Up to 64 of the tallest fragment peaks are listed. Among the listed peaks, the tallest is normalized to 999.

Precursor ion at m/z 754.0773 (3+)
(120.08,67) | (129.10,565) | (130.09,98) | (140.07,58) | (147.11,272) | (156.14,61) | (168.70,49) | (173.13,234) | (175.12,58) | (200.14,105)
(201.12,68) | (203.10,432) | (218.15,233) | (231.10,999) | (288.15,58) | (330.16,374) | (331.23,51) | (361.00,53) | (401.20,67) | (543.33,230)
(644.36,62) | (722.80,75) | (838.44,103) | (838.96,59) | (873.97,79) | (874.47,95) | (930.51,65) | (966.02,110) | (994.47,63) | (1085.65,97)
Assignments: 147.11 -> y1 +K, 218.15 -> y2 +A, 331.23 -> y3 +L, 1085.65 -> y10, 543.33 -> y10²⁺, 838.44 -> y15²⁺, 873.97 -> y16²⁺ +A, 930.51 -> y17²⁺ +L, 966.02 -> y18²⁺ +A, 231.10 -> b2 +TE, 330.16 -> b3 +V, 401.20 -> b4 +A, 129.10 -> y1-H2O, 130.09 -> y1-NH3, 200.14 -> y2-H2O, 201.12 -> y2-NH3, 203.10 -> a2, 874.47 -> y16²⁺ M+1
Sequence: TEVALAKDMESPTKLDVTLAK
Reliability: fairly confident, 90%
Other contenders: none found
Elemental formula: C98H170N24O34S | Monoisotopic mass: 2259.2032 Da | Mass error: +3.0 ppm | Matched intensity: 82% | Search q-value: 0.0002 | Source protein: Microtubule-associated protein 4 (MAP4, P27816) | Observed mass: 2259.210 Da | Residues the ladder does not order: T1-E2, K7-S11, P12-T18

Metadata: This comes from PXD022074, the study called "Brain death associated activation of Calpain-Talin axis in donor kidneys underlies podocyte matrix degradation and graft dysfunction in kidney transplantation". The sample is from Homo sapiens. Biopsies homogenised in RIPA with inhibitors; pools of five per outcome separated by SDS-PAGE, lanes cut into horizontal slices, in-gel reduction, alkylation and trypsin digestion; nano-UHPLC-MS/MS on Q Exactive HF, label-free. The sample: run type: fraction series; material: kidney cortex biopsy, pooled; fraction: gel slice 05. The peptides result from digestion with trypsin. The instrument in this experiment was Q Exactive HF.